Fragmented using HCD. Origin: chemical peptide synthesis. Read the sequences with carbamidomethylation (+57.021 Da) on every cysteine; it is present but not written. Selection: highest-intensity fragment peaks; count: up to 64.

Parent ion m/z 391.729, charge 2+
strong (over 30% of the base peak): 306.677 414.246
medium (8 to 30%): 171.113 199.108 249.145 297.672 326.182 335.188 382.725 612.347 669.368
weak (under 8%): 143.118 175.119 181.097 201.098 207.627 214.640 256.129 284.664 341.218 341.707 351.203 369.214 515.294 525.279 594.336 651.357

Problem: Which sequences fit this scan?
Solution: LGPTPAAR, confident

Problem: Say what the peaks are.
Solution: 143.118 a2; 171.113 b2; 175.119 y1; 181.097 internal-PT-H2O; 199.108 internal-PT; 207.627 y4^2; 249.145 y5-H2O^2; 256.129 internal-GPT; 297.672 y6-H2O^2; 306.677 y6^2; 326.182 y7-H2O^2; 335.188 y7^2; 341.218 a4; 351.203 b4-H2O; 369.214 b4; 382.725 precursor-H2O^2; 414.246 y4; 515.294 y5; 594.336 y6-H2O; 612.347 y6; 651.357 y7-H2O; 669.368 y7

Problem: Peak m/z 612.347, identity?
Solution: The ion y6 gives the peak at m/z 612.347; it corresponds to the last 6 residues (PTPAAR), charge 1+.